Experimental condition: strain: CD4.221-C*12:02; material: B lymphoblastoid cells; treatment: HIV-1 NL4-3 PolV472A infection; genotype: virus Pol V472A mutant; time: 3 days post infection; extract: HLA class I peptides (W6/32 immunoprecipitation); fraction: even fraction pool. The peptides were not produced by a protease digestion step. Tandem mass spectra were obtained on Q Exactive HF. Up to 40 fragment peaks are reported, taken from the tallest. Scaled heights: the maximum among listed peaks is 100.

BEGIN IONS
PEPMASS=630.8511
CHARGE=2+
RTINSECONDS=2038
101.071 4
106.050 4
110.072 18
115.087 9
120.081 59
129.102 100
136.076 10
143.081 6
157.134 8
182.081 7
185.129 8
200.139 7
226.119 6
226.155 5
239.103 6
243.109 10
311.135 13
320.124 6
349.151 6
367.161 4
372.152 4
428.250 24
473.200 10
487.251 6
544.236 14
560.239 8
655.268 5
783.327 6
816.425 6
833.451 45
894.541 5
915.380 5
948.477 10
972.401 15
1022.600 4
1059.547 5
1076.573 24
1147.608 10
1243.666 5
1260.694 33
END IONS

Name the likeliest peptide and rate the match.
LAKDPKLQQGY [99%]

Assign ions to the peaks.
833.451 (y7), 1260.694 (prec), 1076.573 (y9), 428.250 (b4), 1147.608 (y10), 136.076 (immonium Y), 948.477 (y8), 157.134 (a2), 185.129 (b2), 182.081 (y1), 816.425 (y7-NH3), 349.151 (y3-H2O), 239.103 (y2), 1059.547 (y9-NH3), 894.541 (b8), 101.071 (immonium Q), 1022.600 (b9), 367.161 (y3)
Looks chimeric with: AAFGDQQATESH (2+), giving 143.081 (b2), 243.109 (y2), 372.152 (y3), 473.200 (y4), 544.236 (y5), 915.380 (y8), 972.401 (y9)